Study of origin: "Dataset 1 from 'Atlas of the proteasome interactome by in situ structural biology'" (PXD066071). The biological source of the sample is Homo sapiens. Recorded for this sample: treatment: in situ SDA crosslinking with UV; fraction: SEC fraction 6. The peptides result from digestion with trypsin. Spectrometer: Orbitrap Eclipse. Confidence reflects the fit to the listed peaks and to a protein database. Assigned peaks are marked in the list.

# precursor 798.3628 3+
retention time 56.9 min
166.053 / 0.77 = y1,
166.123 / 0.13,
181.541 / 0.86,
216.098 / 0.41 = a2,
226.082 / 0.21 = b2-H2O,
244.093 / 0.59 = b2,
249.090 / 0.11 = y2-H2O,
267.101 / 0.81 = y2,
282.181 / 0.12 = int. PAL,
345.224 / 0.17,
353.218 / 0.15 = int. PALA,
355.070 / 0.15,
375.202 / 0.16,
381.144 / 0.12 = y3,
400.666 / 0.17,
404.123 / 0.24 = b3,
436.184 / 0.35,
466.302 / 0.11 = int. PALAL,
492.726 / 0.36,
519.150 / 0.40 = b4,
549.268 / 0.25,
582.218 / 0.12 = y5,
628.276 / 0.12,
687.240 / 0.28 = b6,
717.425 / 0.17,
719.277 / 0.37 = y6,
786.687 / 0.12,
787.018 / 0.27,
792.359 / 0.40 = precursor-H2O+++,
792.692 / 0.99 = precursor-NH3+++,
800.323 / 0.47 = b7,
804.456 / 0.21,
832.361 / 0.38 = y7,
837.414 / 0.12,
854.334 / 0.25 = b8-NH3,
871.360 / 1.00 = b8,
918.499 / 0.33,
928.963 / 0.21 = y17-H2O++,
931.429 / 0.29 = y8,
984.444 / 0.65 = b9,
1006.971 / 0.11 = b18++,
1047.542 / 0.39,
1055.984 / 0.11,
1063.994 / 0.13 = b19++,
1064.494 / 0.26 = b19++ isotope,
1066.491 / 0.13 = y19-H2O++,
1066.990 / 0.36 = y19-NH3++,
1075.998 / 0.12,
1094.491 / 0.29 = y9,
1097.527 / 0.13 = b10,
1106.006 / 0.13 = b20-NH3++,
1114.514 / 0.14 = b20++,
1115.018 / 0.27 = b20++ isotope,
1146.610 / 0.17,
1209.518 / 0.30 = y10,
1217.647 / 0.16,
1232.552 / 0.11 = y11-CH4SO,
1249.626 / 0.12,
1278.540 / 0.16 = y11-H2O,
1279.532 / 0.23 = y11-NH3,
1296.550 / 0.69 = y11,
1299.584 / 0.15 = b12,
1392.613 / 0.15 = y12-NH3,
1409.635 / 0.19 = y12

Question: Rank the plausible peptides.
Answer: NEC[+57.0215]DPALALLSDYVLHNSNTM[+15.9949]
Confidence: confident, 99%
Alternative assignments: nothing close

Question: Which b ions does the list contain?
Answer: b2, b3, b4, b6, b7, b8, b9, b10, b12, b18, b19 and b20.

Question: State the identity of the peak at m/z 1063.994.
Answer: The signal at m/z 1063.994 is annotated b19++: the first 19 residues (NECDPALALLSDYVLHNSN), charge 2+.